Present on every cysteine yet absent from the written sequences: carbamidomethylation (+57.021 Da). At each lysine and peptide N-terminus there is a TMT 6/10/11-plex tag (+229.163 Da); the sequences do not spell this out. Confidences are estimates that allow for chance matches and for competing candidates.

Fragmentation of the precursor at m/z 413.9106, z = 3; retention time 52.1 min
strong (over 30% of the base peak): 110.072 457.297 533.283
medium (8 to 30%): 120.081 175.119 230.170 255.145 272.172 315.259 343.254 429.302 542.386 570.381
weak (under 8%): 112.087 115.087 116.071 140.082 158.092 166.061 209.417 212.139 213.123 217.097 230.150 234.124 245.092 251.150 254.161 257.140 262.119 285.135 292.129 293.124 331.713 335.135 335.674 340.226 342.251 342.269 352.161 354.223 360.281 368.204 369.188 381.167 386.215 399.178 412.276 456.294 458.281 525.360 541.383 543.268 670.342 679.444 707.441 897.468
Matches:
* LNLHFNPR [99%]
Theoretical neutral mass: 1238.7087 Da
Error: +1.0 ppm
Intensity explained: 89%
Bond coverage: 7 of 7
Neutral mass: 1238.710 Da
Fragment matches:
110.072 → H immonium
112.087 → R-NH3 immonium
120.081 → F immonium
158.092 → y1-NH3
175.119 → y1
230.170 → cleaved tag
234.124 → internal-FN-CO
251.150 → internal-LH
254.161 → y2-H2O
255.145 → y2-NH3
257.140 → internal-HF-CO
262.119 → internal-FN
272.172 → y2
285.135 → internal-HF
315.259 → a1
335.674 → y5++
343.254 → b1
354.223 → b4++
368.204 → y3-H2O
369.188 → y3-NH3
386.215 → y3
399.178 → internal-HFN
429.302 → a2
457.297 → b2
533.283 → y4
542.386 → a3
570.381 → b3
670.342 → y5
679.444 → a4
707.441 → b4
897.468 → y7

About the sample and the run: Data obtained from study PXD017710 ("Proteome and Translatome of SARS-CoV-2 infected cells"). Sample from Homo sapiens. Experimental condition: run type: fraction series; material: cells; fraction: 7. Cleaved with trypsin. Mass spectrometer: Q Exactive HF. Fragmentation method: HCD.